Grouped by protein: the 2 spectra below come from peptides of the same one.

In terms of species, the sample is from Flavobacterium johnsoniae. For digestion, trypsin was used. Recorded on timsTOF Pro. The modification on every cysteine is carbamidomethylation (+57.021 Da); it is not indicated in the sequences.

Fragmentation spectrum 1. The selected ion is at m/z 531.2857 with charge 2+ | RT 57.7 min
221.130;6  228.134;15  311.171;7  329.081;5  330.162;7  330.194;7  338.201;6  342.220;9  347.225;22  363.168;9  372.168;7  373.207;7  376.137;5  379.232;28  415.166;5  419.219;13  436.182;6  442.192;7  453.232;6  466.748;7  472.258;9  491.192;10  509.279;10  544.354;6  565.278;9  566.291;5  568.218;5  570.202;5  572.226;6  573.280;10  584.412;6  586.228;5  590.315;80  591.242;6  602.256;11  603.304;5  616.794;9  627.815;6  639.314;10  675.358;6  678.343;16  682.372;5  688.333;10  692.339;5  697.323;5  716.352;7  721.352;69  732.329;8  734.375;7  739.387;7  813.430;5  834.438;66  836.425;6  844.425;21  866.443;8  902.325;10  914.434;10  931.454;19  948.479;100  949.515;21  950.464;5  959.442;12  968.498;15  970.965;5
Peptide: INLMNELSK
Confidence in the match: 99%
Fragment ions: b2 = 228.13, y3 = 347.23, b4 = 472.26, y5-NH3 = 573.28, y5 = 590.32, y6 = 721.35, y7 = 834.44, y8-NH3 = 931.45, y8 = 948.48

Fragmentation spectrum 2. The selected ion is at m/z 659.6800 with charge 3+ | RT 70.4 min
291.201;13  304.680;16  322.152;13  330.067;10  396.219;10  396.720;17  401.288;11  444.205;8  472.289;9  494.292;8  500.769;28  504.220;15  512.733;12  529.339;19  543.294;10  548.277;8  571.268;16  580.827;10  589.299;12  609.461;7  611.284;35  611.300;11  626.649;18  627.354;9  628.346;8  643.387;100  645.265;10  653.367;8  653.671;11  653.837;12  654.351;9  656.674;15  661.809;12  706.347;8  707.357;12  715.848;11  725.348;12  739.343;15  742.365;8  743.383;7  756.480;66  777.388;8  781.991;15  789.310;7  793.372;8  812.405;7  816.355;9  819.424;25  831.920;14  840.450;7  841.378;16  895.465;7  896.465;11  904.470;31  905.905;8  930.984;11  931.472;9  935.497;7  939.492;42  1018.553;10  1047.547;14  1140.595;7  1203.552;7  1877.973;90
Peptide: VAEDKYLGTDELNQILR
Confidence in the match: 99%
Fragment ions: y3 = 401.29, y8²⁺ = 500.77, y4 = 529.34, b11²⁺ = 611.28, y11-H2O²⁺ = 627.35, y5 = 643.39, precursor-H2O³⁺ = 653.67, b6 = 706.35, b13-H2O²⁺ = 715.85, y6 = 756.48, b7 = 819.42, y15-NH3²⁺ = 895.47, y16-NH3²⁺ = 930.98, y16²⁺ = 939.49, y10-H2O = 1140.60, b11-H2O = 1203.55, y16 = 1877.97

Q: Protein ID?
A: Signal recognition particle receptor FtsY (ftsY, A0A1M6WQJ9).

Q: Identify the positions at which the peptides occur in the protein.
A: VAEDKYLGTDELNQILR (74-90), INLMNELSK (214-222).

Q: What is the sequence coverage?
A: The sequence coverage is 26 of 317 residues, equal to 8%.